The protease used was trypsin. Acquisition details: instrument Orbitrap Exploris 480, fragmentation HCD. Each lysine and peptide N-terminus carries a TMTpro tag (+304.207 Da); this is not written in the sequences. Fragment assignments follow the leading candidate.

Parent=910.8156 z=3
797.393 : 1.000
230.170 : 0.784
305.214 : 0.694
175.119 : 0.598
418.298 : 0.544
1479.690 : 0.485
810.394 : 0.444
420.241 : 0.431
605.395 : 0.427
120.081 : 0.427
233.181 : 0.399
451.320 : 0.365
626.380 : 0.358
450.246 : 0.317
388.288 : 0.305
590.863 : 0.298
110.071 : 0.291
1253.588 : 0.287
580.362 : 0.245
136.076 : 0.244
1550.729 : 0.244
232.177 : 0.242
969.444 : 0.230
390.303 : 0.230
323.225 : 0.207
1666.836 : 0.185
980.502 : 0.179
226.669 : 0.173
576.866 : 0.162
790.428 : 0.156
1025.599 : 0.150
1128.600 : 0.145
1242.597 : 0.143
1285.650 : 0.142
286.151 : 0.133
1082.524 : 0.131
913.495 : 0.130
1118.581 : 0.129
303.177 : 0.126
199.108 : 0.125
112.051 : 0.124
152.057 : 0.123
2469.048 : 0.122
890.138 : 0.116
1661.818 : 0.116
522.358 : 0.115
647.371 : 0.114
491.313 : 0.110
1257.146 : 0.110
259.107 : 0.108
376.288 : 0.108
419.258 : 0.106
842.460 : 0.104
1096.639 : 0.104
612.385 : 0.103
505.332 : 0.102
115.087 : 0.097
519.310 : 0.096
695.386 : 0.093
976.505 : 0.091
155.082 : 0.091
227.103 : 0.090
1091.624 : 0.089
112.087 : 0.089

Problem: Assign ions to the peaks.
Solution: imm R-NH3 at 112.087, imm F at 120.081, y1 at 175.119, y2-NH3 at 286.151, y2 at 303.177, whole tag at 305.214, a1 at 390.303, b1 at 418.298, y3 at 450.246, b2 at 505.332, b5 2+ at 590.863, b6 2+ at 626.380, y6 at 797.393, y8 at 969.444, y9 at 1082.524, y11 at 1253.588, y13 at 1479.690, y14 at 1550.729

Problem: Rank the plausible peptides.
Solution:
#1 LSKNEAPEGNLGDFAEFQR (0.99)

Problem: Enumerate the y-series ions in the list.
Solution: y1, y2, y3, y6, y8, y9, y11, y13 and y14.

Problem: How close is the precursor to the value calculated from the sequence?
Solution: Calculated m/z 910.8163 implies an error of -0.7 ppm.